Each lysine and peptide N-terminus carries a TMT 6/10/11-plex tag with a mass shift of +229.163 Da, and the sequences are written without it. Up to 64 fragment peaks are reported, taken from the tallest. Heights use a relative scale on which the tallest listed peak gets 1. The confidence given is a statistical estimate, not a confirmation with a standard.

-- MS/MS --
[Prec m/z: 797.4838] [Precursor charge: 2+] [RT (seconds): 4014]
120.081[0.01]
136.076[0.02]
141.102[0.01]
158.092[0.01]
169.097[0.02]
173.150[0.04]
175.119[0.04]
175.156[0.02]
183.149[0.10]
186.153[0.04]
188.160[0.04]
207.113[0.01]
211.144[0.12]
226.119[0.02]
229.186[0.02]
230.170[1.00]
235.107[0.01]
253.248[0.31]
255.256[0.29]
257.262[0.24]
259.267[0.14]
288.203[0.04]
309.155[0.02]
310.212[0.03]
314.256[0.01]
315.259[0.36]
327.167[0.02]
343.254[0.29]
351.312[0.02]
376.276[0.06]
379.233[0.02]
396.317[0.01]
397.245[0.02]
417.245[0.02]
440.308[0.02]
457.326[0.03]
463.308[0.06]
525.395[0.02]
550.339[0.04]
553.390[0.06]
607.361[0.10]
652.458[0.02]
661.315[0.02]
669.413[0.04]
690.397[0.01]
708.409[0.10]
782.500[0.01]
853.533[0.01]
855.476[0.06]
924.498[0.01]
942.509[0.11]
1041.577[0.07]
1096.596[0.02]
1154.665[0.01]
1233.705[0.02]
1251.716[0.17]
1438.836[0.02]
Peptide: IPLVSFTGSSK (0.99)
Mods: only the fixed ones
Precursor mass error: -0.8 ppm
Matched intensity: 60%
Bonds covered: 10 of 10
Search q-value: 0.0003
Matched peaks: cleaved tag 230.170, a1 315.259, b1 343.254, y10 1251.716, y7 942.509, y4 607.361, y5 708.409, y8 1041.577, y6 855.476, y2 463.308, y1 376.276, b3 553.390, y3 550.339, int(PLV) 310.212, a3 525.395, b2 440.308, y10-H2O 1233.705, b4 652.458, int(PLVS) 397.245, y7-H2O 924.498, y9 1154.665, y5-H2O 690.397, imm. F 120.081
Likely interfering peptide: LPAGTIAYLVNRDDEDELR (3+), giving y1 175.119, y2 288.203, y3 417.245, y5 661.315, b5 669.413, b6 782.500, b7 853.533

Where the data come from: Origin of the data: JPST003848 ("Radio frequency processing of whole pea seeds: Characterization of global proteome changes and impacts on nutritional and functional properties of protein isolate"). The sample was sourced from Lathyrus oleraceus subsp. oleraceus. Recorded for this sample: material: seed protein isolate. Proteins were digested with trypsin. The instrument used was Q Exactive.